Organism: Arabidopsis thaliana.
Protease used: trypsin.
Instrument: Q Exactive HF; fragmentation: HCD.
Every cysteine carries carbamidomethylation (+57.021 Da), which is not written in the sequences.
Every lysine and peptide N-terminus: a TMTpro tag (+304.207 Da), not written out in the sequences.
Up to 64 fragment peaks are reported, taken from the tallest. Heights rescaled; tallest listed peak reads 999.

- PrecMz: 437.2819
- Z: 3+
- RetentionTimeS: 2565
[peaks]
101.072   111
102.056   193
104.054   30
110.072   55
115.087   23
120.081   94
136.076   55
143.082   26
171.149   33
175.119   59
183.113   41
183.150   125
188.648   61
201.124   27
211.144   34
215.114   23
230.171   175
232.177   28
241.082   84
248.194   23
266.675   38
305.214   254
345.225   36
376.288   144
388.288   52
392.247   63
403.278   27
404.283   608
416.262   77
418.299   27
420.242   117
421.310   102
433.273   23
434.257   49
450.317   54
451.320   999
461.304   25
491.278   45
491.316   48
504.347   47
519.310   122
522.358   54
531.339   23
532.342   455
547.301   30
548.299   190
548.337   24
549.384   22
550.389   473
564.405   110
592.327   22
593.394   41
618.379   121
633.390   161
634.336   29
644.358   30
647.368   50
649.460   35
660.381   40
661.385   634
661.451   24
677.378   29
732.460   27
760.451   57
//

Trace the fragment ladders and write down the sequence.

Precursor m/z 437.2819 at 3+ works out to 1308.824 Da neutral mass.

b fragments, read from the N-terminus, starting with one proton (1.007):
b1 404.283: +403.276 = V with the terminal +304.21
b2 461.304: +57.021 = G
b3 532.342: +71.038 = A
b4 647.368: +115.026 = D
b5 760.451: +113.083 = L/I
Final b -> MH+ less water: 531.37 = tentatively K(+304.21) + V, order unknown

Partial sequence: VGADL<gap 531.37>. I and L are not distinguished.

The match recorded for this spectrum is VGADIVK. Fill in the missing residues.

VK(tmtpro) weighs 531.371, for the gap of 531.37.
The peptide's calculated mass is 1308.826 Da.

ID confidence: very high, 99%
Fragment assignments:
- whole tag, 305.214
- a(1), 376.288
- b(1), 404.283
- y(1), 451.320
- b(2), 461.304
- a(3), 504.347
- b(3), 532.342
- y(2), 550.389
- b(4), 647.368
- a(5), 732.460
- b(5), 760.451